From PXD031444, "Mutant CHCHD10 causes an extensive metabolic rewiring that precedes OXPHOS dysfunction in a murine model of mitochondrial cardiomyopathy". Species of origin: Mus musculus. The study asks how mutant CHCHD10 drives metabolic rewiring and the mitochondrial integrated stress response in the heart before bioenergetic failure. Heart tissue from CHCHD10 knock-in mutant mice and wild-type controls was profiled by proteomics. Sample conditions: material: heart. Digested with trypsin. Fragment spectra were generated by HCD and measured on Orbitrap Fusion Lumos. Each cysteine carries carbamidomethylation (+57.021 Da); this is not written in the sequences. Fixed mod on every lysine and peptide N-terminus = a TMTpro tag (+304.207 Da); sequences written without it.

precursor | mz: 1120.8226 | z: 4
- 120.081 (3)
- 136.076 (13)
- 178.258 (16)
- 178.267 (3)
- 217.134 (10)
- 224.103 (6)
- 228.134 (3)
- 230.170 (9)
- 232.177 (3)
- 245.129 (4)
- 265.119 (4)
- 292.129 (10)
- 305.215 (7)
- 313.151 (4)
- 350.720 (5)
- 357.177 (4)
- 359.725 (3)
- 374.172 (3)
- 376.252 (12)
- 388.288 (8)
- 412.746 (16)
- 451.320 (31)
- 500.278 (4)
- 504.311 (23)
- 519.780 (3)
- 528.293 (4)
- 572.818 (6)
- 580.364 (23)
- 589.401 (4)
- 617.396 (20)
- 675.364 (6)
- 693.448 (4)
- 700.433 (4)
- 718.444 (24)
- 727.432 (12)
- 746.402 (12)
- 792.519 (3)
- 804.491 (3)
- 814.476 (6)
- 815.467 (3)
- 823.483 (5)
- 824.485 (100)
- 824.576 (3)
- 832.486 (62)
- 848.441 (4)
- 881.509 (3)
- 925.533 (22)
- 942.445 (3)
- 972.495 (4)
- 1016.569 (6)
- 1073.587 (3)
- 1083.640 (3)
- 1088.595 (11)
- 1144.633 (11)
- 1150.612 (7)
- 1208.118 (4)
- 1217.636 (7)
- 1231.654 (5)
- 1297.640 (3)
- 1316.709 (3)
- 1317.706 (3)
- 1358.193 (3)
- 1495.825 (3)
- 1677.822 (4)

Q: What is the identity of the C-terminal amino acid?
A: Residue: lysine (K).

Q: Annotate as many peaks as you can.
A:
| m/z | ion |
|---|---|
| 451.320 | y1 +K |
| 580.364 | y2 +E |
| 727.432 | y3 +F |
| 824.485 | y4 +P |
| 412.746 | y4^2 |
| 925.533 | y5 +T |
| 1088.595 | y6 +Y |
| 1217.636 | y7 +E |
| 1316.709 | y8 +V |
| 376.252 | b1 +A |
| 504.311 | b2 +Q |
| 617.396 | b3 +I |
| 718.444 | b4 +T |
| 832.486 | b5 +N |
| 1016.569 | b7 +PS |
| 1073.587 | b8 +G |
| 1144.633 | b9 +A |
| 1231.654 | b10 +S |
| 1150.612 | b16^2 |
| 1208.118 | b17^2 +D |
| 1358.193 | b20^2 +NAD |
| 700.433 | b4-18 |
| 814.476 | b5-18 |
| 815.467 | b5-17 |
| 589.401 | a3 |
| 804.491 | a5 |
| 217.134 | internal-PF-28 |
| 228.134 | internal-QV |
| 245.129 | internal-PF |
| 265.119 | internal-TY |
| 292.129 | internal-YQ |
| 313.151 | internal-TNP |
| 357.177 | internal-QVE |
| 374.172 | internal-PFE |
| 120.081 | F immonium |
| 136.076 | Y immonium |
| 305.215 | whole tag |
| 1317.706 | y8 iso1 |

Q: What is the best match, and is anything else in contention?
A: {"AQITNPSGASTECFVKDNADGTYQVEYTPFEK": "99%"}

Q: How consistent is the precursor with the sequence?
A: The mass error is +5.6 ppm, as the calculated m/z is 1120.8163.